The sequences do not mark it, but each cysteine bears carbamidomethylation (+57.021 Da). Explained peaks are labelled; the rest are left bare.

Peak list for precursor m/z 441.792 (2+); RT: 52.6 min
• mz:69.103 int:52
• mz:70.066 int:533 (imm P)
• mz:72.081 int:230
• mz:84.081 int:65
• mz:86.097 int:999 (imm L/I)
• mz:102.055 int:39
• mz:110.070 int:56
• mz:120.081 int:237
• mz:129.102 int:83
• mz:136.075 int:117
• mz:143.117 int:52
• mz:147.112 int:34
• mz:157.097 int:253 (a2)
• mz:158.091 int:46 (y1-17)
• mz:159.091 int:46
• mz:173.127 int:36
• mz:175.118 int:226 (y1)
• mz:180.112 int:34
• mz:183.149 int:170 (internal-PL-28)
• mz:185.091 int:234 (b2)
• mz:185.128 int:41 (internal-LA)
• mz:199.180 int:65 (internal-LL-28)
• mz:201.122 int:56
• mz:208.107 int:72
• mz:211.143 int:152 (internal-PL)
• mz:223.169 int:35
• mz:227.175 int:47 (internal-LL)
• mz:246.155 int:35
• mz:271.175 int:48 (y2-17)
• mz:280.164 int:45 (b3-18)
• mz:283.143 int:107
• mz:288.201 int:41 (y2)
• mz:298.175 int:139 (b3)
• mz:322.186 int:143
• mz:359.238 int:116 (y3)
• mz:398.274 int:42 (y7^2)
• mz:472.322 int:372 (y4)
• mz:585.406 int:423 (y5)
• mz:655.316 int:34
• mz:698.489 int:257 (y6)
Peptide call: SPLLLALR
Assignment confidence: 99%
Mods: none
Molecular formula: C41H75N11O10
Intensity explained: 73%
Taxon: Phaeodactylum tricornutum
Residues whose order the peaks leave open: none

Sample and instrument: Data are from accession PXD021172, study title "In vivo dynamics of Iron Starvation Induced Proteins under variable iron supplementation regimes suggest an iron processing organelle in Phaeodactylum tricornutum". Taxonomy: Phaeodactylum tricornutum. Proteins were subjected to digestion with trypsin. Acquired on Q Exactive Plus.